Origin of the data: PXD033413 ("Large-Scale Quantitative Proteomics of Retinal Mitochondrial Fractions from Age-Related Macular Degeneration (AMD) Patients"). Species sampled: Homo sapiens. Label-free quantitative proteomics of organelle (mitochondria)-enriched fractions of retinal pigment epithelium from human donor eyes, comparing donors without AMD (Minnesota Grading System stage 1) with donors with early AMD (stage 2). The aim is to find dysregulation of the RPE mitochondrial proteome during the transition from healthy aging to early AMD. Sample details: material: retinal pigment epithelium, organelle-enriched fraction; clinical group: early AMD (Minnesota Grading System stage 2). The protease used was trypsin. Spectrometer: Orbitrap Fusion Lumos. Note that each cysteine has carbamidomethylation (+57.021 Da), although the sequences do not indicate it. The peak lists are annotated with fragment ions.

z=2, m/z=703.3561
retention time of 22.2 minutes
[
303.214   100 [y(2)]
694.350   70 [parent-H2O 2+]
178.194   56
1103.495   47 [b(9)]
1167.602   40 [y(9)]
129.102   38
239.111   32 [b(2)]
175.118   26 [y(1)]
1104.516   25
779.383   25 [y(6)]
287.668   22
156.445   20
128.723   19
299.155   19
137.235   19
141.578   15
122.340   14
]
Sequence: HTFLQHHSDKR
Confidence: 90%
Alternative assignments: nothing close
Precursor mass error: -2.4 ppm; Intensity explained: 58%; Protein match: Platelet-derived growth factor receptor beta (PDGFRB, P09619); Organism: Homo sapiens; Measured neutral mass: 1404.698 Da; Order not shown by the fragments: H1-T2, F3-Q5, H6-D9